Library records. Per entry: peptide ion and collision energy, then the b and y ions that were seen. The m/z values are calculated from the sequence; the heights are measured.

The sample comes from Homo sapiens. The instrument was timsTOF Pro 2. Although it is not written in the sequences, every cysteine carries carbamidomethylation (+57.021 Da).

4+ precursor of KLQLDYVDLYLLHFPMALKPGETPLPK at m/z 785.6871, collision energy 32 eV
244.166 0.87 [y2] | 370.245 0.69 [b3] |
419.737 0.77 [y8++] | 454.302 0.51 [y4] |
483.785 0.71 [y9++] | 555.350 0.30 [y5] |
598.356 0.73 [b5] | 684.393 0.94 [y6] |
741.414 0.51 [y7] | 807.948 1.00 [b13++] |
831.955 0.92 [y15++] | 838.467 0.57 [y8] |
966.562 0.47 [y9] | 1031.047 0.75 [b17++] |
1087.590 0.61 [b18++] | 1088.599 0.44 [b9] |
1150.683 0.21 [y11] | 1251.662 0.24 [b10]

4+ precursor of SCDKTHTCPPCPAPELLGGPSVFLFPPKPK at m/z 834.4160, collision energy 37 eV
244.166 0.58 [y2] | 469.313 0.38 [y4] |
566.366 0.29 [y5] | 580.347 0.06 [y10++] |
628.874 0.67 [y11++] | 657.384 0.52 [y12++] |
672.760 0.74 [b11++] | 685.895 0.29 [y13++] |
713.434 0.35 [y6] | 729.298 0.30 [b6] |
742.437 0.33 [y14++] | 756.805 1.00 [b13++] |
798.979 0.29 [y15++] | 826.519 0.22 [y7] |
869.853 0.29 [b15++] | 912.027 0.43 [y17++] |
926.395 0.37 [b16++] | 947.545 0.30 [y18++] |
973.587 0.28 [y8] | 982.937 0.30 [b17++] |
990.377 0.19 [b8] | 996.072 0.32 [y19++] |
1011.448 0.35 [b18++] | 1039.958 0.52 [b19++] |
1072.655 0.23 [y9] | 1132.001 0.60 [b21++] |
1159.687 0.30 [y10] | 1173.140 0.31 [y22++] |
1181.535 0.36 [b22++] | 1256.740 0.20 [y11] |
1313.762 0.04 [y12] | 1596.951 0.13 [y15]

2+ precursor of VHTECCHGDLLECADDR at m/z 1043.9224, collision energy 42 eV
627.255 0.73 [b5] | 636.241 0.64 [y5] |
765.283 0.98 [y6] | 787.286 1.00 [b6] |
878.367 0.64 [y7] | 991.451 0.56 [y8] |
1096.393 0.72 [b9] | 1300.559 0.10 [y11]

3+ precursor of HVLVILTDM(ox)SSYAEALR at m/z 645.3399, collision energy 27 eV
288.203 0.58 [y2] | 359.240 0.52 [y3] |
449.287 0.64 [b4] | 488.283 0.45 [y4] |
519.786 0.36 [b9++] | 559.320 0.46 [y5] |
562.371 0.54 [b5] | 563.302 0.69 [b10++] |
579.758 1.00 [y10++] | 630.282 0.70 [y11++] |
675.455 0.58 [b6] | 686.824 0.60 [y12++] |
722.383 0.53 [y6] | 776.503 0.22 [b7] |
809.415 0.20 [y7] | 891.530 0.47 [b8] |
896.447 0.67 [y8] | 1125.597 0.19 [b10] |
1158.510 0.35 [y10]

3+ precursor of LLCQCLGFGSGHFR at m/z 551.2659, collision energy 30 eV
322.187 0.46 [y2] | 387.206 0.85 [b3] |
404.198 0.78 [y7++] | 459.246 0.47 [y3] |
489.251 0.67 [y9++] | 515.265 0.26 [b4] |
516.268 0.62 [y4] | 569.267 0.58 [y10++] |
603.300 0.55 [y5] | 633.296 0.41 [y11++] |
660.321 0.84 [y6] | 675.295 0.13 [b5] |
713.311 0.75 [y12++] | 769.853 0.47 [y13++] |
807.390 0.53 [y7] | 845.401 0.56 [b7] |
864.411 1.00 [y8] | 977.495 0.30 [y9] |
1137.526 0.42 [y10] | 1265.584 0.30 [y11]